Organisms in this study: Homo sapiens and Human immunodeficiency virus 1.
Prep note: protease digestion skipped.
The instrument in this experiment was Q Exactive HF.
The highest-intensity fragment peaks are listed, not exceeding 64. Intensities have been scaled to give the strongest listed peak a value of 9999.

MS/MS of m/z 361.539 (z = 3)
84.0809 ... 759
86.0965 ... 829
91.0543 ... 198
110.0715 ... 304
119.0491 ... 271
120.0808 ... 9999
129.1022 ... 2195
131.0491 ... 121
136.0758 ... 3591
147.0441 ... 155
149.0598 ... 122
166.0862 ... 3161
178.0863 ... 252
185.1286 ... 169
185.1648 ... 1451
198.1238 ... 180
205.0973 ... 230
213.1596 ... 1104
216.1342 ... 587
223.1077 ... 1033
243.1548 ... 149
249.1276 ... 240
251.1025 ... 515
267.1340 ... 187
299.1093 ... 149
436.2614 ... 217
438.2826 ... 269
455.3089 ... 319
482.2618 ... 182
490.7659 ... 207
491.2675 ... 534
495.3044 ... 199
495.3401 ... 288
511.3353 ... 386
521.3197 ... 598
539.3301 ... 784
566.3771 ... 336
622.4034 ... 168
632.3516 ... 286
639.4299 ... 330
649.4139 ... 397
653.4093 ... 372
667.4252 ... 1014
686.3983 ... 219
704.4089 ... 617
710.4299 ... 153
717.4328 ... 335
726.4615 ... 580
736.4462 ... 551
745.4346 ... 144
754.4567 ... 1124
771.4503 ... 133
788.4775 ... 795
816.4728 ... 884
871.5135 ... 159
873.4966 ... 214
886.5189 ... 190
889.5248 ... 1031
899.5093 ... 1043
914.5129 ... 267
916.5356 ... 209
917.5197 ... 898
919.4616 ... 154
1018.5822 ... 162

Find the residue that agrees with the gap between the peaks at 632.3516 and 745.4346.
A difference of 113.0830 is observed; it matches leucine or isoleucine (L/I), residue mass 113.0841.

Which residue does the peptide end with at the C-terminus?
Phenylalanine (F).

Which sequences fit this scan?
YSKPRLATF
Probability correct: 0.99
Alternatives: none in contention

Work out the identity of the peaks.
84.0809 [Imm-K-17]; 86.0965 [Imm-L/I]; 120.0808 [Imm-F]; 136.0758 [Imm-Y]; 166.0862 [y1]; 185.1286 [LA internal]; 198.1238 [SK-18 internal]; 216.1342 [SK internal]; 223.1077 [a2]; 251.1025 [b2]; 267.1340 [y2]; 438.2826 [PRLA internal]; 495.3401 [KPRL internal]; 539.3301 [PRLAT internal]; 632.3516 [b5]; 686.3983 [y6-18]; 704.4089 [y6]; 745.4346 [b6]; 788.4775 [a7]; 816.4728 [b7]; 889.5248 [a8]; 899.5093 [b8-18]; 917.5197 [b8]

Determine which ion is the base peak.
The annotation at m/z 120.0808 is Imm-F, which stands for the immonium ion of phenylalanine.

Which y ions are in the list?
y1, y2 and y6.

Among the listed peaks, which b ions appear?
b2, b5, b6, b7 and b8.